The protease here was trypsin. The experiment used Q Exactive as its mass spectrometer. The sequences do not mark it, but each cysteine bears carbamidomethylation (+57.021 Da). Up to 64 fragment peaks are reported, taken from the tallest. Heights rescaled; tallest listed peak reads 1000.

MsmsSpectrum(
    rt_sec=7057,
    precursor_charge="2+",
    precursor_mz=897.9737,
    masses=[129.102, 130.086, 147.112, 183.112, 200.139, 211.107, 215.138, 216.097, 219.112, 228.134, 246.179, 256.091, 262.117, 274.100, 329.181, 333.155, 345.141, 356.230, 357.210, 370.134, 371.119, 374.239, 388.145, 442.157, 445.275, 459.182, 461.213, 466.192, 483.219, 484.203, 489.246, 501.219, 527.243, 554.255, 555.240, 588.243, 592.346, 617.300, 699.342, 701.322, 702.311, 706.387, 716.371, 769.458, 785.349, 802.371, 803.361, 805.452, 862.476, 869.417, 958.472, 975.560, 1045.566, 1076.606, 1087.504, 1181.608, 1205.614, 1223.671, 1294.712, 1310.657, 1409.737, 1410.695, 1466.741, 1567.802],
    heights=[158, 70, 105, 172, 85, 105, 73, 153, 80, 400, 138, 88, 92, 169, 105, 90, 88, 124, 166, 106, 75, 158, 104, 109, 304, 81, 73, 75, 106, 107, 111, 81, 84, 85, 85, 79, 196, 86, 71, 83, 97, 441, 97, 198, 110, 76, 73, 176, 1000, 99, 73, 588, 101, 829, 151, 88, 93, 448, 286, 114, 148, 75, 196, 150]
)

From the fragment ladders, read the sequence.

With a charge of 2+, the precursor at m/z 897.9737 amounts to 1793.933 Da as a neutral molecule.

y-ion series, C-terminus onward, starting at 19.018 (water plus a proton):
y1 147.112: +128.094 = K
y2 246.179: +99.067 = V
y3 374.239: +128.060 = Q
y4 445.275: +71.036 = A
y5 592.346: +147.071 = F
y6 706.387: +114.041 = N
y7 805.452: +99.065 = V
y8 862.476: +57.024 = G
y9 975.560: +113.084 = L/I
y10 1076.606: +101.046 = T
y11 1223.671: +147.065 = F
y12 1294.712: +71.041 = A
y13 1409.737: +115.025 = D
y15 1567.802: +158.065 = a mass that would fit A + S, or G + T
Delta (MH+ - last y): 227.14 = a mass that would fit A + R, or L/I + N, or Q + V

b ladder, read from the N-terminal end, beginning with a proton (1.007):
b2 228.134: +227.127 = a mass that would fit A + R, or L/I + N, or Q + V
b3 329.181: +101.047 = T

The complement of y 1409.737 lies 57.03 from b 329.181: G

Partial sequence: [227.127]TGDAFTLGVNFAQVK. L = Leu or Ile.

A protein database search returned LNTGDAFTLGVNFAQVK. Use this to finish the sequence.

227.127: LN, 227.127 by calculation
Total: 1793.931 Da calculated, 1793.933 Da from the precursor.

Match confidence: 99%
Peak assignments: 129.102: y1-H2O; 130.086: y1-NH3; 147.112: y1; 200.139: a2; 211.107: b2-NH3; 215.138: int. TL; 216.097: int. NT; 219.112: int. AF; 228.134: b2; 246.179: y2; 256.091: int. TGD-H2O; 262.117: int. NF; 274.100: int. TGD; 329.181: b3; 333.155: int. NFA; 345.141: int. TGDA; 356.230: y3-H2O; 357.210: y3-NH3; 374.239: y3; 388.145: int. NTGD; 445.275: y4; 461.213: int. NFAQ; 483.219: b5-H2O; 484.203: b5-NH3; 554.255: b6-H2O; 555.240: b6-NH3; 592.346: y5; 701.322: b7-H2O; 702.311: b7-NH3; 706.387: y6; 802.371: b8-H2O; 803.361: b8-NH3; 805.452: y7; 862.476: y8; 975.560: y9; 1076.606: y10; 1223.671: y11; 1294.712: y12; 1409.737: y13; 1567.802: y15